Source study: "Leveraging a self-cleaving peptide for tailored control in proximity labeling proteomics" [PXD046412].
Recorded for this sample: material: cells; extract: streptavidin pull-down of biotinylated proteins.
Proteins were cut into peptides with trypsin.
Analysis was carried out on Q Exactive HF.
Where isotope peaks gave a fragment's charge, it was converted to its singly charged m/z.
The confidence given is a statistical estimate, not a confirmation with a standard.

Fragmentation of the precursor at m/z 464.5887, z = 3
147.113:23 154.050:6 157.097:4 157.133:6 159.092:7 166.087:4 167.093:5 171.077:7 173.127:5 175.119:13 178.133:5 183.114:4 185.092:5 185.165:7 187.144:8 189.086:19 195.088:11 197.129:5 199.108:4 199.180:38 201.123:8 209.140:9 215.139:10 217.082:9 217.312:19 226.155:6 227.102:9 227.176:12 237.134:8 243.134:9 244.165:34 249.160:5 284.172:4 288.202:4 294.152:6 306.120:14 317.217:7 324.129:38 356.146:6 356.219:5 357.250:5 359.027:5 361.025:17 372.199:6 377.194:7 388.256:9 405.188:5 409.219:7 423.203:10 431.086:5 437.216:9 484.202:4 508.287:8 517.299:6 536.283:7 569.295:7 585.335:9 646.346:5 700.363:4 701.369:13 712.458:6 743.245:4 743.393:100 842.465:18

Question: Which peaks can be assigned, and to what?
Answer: 147.113 is y1 +K; 317.217 is y3 +GL; 388.256 is y4 +A; 517.299 is y5 +E; 646.346 is y6 +E; 743.393 is y7 +P; 372.199 is y7++; 842.465 is y8 +V; 227.176 is b2 +LL; 356.219 is b3 +E; 199.180 is a2; 306.120 is int EGH-H2O; 324.129 is int EGH; 356.146 is int PEE; 423.203 is int EGHV; 437.216 is int LEGH; 484.202 is int PEEAG

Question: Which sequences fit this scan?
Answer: LLEGHVPEEAGLK
Match probability: 99%

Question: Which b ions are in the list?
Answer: b2 and b3.

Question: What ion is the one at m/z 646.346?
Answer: m/z 646.346 is labelled y6, which refers to the last 6 residues (EEAGLK), charge 1+.